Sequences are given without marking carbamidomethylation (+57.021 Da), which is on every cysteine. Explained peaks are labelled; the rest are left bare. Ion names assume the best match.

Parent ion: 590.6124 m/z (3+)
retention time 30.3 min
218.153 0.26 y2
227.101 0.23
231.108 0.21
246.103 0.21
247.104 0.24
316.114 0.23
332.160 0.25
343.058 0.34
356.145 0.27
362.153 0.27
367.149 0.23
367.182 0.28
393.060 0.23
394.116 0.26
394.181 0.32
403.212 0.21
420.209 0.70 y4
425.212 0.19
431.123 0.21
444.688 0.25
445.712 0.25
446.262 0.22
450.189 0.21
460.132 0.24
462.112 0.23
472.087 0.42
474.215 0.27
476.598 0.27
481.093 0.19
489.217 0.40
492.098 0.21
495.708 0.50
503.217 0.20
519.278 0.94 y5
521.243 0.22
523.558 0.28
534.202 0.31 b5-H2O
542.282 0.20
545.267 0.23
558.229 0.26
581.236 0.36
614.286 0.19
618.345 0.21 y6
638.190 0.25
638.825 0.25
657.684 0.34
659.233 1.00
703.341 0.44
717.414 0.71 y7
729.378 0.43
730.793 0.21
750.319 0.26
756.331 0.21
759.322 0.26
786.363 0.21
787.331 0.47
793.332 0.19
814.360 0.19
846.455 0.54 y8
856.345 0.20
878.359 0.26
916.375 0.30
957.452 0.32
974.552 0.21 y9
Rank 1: M[+15.9949]FAEGEDKEVVVSDAK 0.90
Modifications: oxidation on M1; Chemical formula: C75H120N18O29S; Calculated monoisotopic mass: 1768.8189 Da; Error: -2.0 ppm; Precursor neutral mass: 1768.815 Da; Stretches of unproven order: M1-D7, S13-D14, A15-K16

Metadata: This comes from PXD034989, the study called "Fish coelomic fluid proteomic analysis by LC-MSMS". The sample was digested using trypsin. Instrument for these spectra: timsTOF Pro.